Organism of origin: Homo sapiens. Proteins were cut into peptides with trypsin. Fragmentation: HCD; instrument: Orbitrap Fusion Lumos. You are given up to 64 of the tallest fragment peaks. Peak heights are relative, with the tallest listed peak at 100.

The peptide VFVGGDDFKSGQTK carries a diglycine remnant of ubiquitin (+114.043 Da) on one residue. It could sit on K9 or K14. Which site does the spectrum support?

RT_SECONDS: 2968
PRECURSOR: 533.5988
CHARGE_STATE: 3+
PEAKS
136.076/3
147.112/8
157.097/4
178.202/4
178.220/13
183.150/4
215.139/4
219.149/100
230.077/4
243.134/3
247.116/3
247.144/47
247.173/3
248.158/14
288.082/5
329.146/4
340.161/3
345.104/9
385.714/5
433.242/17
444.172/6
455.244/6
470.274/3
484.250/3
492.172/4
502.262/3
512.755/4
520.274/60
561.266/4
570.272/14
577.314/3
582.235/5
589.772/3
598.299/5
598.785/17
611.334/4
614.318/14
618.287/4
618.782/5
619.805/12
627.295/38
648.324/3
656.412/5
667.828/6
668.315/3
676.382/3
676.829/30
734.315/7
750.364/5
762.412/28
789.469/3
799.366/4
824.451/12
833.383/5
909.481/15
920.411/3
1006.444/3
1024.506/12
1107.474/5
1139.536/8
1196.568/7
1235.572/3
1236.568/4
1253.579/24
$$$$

The signal assigned to y_2 at 248.158, y_4 at 433.242 and y_5 at 520.274 is compatible with K9 and not with K14. The modification is on K9: VFVGGDDFK[GG]SGQTK.

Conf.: confident, 99%
Peak annotations: y_1 (147.112), internal-VG (157.097), a_2 (219.149), internal-GGD (230.077), b_2 (247.144), y_2 (248.158), internal-GDD (288.082), internal-VGGD (329.146), internal-GGDD (345.104), y_4 (433.242), y_7++ (455.244), y_5-H2O (502.262), y_8++ (512.755), y_5 (520.274), y_9-H2O++ (561.266), y_9++ (570.272), y_10-H2O++ (589.772), y_10++ (598.785), y_11-H2O++ (618.287), y_11-NH3++ (618.782), y_11++ (627.295), y_12-H2O++ (667.828), y_12-NH3++ (668.315), y_12++ (676.829), y_13++ (750.364), y_6 (762.412), y_7 (909.481), y_8 (1024.506), y_9 (1139.536), y_10 (1196.568), y_11-H2O (1235.572), y_11-NH3 (1236.568), y_11 (1253.579)